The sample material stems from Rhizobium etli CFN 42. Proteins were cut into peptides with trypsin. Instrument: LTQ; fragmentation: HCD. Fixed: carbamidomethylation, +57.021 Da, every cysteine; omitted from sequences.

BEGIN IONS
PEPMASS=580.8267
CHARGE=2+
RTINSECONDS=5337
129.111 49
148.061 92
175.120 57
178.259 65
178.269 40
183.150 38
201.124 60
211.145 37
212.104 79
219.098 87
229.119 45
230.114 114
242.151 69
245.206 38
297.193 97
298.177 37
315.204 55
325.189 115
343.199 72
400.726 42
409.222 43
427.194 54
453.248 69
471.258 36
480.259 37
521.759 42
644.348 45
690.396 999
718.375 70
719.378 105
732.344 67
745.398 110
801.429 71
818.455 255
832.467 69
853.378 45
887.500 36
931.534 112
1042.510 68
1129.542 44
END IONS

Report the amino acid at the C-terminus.
Arginine, i.e. R.

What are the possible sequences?
  AGTLQPLAYAR (prob. 99%)

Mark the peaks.
* 175.12 = y1+
* 409.22 = y3+
* 480.26 = y4+
* 690.40 = y6+
* 818.46 = y7+
* 931.53 = y8+
* 230.11 = b3+
* 343.20 = b4+
* 471.26 = b5+
* 801.43 = y7-NH3+
* 212.10 = b3-H2O+
* 325.19 = b4-H2O+
* 453.25 = b5-H2O+
* 315.20 = a4+
* 183.15 = internal-PL-CO
* 211.15 = internal-PL
* 242.15 = internal-LQ

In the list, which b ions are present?
b3, b4 and b5.

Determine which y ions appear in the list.
y1, y3, y4, y6, y7 and y8.

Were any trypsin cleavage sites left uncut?
None were missed.